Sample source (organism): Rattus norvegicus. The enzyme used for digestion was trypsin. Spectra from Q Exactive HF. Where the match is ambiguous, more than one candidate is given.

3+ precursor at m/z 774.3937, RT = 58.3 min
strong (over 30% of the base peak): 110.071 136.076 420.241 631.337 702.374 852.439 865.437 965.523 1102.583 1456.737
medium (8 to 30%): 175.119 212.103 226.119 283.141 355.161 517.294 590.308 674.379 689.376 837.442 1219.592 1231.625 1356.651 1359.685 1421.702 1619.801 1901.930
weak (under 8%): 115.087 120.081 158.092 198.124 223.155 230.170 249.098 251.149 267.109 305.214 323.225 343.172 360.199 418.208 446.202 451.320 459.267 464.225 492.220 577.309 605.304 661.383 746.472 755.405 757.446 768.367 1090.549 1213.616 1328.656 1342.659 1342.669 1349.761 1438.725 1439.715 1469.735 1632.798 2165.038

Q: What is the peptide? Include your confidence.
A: (+304.21)-DPNAYPQEHLYVMVNAR (confidence 0.99)

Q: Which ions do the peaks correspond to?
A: 175.12: y_1, 360.20: y_3, 459.27: y_4, 590.31: y_5, 689.38: y_6, 852.44: y_7, 965.52: y_8, 1102.58: y_9, 1231.63: y_10, 1359.69: y_11, 1456.74: y_12, 1619.80: y_13, 1901.93: y_16, 420.24: b_1, 517.29: b_2, 631.34: b_3, 702.37: b_4, 865.44: b_5, 1090.55: b_7, 1219.59: b_8, 1356.65: b_9, 1469.74: b_10, 1632.80: b_11, 158.09: y_1-NH3, 343.17: y_3-NH3, 418.21: y_7-NH3(2+), 1213.62: y_10-H2O, 1342.66: y_11-NH3, 1438.73: y_12-H2O, 1439.72: y_12-NH3, 674.38: a_4, 837.44: a_5, 1328.66: a_9, 198.12: int. PQ-CO, 212.10: int. PN, 223.16: int. HL-CO, 226.12: int. PQ, 249.10: int. EH-H2O, 251.15: int. HL, 267.11: int. EH, 283.14: int. PNA, 355.16: int. PQE, 446.20: int. PNAY, 492.22: int. PQEH, 605.30: int. PQEHL, 768.37: int. PQEHLY, 110.07: immonium H, 136.08: immonium Y, 305.21: whole tag

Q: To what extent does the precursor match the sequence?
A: The theoretical m/z is 774.3938, which gives an error of -0.1 ppm.

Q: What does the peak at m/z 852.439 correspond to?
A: The ion observed at m/z 852.439 is y_7. It represents the last 7 residues (YVMVNAR), charge 1+.

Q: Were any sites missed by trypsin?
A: No missed sites.

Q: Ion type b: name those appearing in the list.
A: b1, b2, b3, b4, b5, b7, b8, b9, b10 and b11.